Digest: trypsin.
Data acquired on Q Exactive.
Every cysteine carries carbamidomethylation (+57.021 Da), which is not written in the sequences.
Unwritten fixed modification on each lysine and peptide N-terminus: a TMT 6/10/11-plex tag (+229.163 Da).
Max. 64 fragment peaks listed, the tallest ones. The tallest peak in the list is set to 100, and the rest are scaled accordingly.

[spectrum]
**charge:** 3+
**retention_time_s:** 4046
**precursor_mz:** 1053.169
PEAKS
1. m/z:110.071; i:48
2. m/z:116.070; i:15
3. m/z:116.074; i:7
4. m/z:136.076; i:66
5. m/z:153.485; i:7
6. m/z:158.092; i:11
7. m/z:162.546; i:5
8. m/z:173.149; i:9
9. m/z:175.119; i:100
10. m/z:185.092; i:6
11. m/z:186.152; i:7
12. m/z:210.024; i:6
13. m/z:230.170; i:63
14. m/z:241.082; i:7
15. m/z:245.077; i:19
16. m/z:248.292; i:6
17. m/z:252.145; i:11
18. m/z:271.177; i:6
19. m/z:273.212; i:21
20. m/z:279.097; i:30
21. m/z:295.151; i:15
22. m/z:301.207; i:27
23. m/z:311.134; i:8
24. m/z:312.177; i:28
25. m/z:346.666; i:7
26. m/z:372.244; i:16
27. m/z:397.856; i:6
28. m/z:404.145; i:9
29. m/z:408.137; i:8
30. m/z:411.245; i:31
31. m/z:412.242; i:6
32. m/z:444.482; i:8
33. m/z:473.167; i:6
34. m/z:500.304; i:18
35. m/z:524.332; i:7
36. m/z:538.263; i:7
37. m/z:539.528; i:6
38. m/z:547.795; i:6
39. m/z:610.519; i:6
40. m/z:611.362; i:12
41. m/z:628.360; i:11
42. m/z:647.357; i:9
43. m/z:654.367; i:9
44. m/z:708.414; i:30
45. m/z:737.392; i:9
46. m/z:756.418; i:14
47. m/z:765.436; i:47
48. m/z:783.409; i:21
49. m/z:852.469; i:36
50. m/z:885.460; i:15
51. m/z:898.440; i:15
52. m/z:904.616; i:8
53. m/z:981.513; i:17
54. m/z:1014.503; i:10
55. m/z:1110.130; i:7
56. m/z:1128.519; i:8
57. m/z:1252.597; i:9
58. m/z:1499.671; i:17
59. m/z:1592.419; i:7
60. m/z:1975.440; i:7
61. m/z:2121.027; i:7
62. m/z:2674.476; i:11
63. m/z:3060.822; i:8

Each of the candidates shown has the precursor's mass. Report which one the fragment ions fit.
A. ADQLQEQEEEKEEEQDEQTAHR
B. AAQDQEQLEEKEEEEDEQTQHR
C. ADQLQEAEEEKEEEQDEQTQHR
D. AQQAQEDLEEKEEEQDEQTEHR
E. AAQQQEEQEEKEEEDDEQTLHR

Candidate E. Matched b and y fragment ions: 3 for A, 5 for B, 3 for C, 6 for D and 12 for E.

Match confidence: secure
Fragment assignments: 110.07 (imm(H)), 158.09 (y1-NH3), 175.12 (y1), 230.17 (intact tag), 273.21 (a1), 295.15 (y2-NH3), 301.21 (b1), 312.18 (y2), 372.24 (b2), 500.30 (b3), 628.36 (b4), 654.37 (y5), 756.42 (b5), 783.41 (y6), 885.46 (b6), 898.44 (y7), 1014.50 (b7)